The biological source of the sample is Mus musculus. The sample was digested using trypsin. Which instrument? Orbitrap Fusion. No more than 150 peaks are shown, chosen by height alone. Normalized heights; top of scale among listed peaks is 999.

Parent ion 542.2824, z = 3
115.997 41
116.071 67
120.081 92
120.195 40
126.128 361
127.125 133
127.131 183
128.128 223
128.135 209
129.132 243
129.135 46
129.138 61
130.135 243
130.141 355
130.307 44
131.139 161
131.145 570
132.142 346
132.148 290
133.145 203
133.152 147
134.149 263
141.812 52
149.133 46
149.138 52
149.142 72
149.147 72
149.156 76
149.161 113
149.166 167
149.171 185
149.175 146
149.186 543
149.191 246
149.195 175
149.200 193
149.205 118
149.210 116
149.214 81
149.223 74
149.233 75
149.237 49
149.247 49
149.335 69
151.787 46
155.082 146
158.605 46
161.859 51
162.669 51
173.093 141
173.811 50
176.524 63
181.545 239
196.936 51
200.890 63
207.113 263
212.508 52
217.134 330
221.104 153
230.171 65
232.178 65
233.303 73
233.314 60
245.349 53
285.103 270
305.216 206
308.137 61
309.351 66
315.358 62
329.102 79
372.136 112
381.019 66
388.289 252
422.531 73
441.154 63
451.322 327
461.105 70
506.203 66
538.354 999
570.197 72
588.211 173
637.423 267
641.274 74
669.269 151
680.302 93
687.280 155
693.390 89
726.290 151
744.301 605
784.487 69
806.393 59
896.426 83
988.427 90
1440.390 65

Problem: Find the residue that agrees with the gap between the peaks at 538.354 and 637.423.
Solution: It works out to 99.069, which fits valine (V) (residue mass 99.068).

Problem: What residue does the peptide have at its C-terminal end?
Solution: Lysine, symbol K.

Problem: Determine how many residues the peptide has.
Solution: It contains 12 residues.

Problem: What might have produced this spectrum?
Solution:
1) M[+15.9949]HSSEVGPFVSK[+304.2071], 0.99

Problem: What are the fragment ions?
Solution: imm. F 120.081; reporter ion 126.128; reporter ion 127.125; reporter ion 127.131; reporter ion 128.128; reporter ion 128.135; reporter ion 129.132; reporter ion 129.135; reporter ion 129.138; reporter ion 130.135; reporter ion 130.141; reporter ion 131.139; reporter ion 131.145; reporter ion 132.142; reporter ion 132.148; reporter ion 133.145; reporter ion 133.152; reporter ion 134.149; b2-CH4SO 221.104; b2 285.103; cleaved tag 305.216; b3-CH4SO 308.137; b3 372.136; b4-H2O 441.154; y1 451.322; y2 538.354; b5-H2O 570.197; b5 588.211; y3 637.423; b6-H2O 669.269; b7-CH4SO 680.302; b6 687.280; b7-H2O 726.290; b7 744.301; y4 784.487; b9 988.427

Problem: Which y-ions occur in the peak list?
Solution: y1, y2, y3 and y4.

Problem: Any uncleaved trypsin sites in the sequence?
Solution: There are none.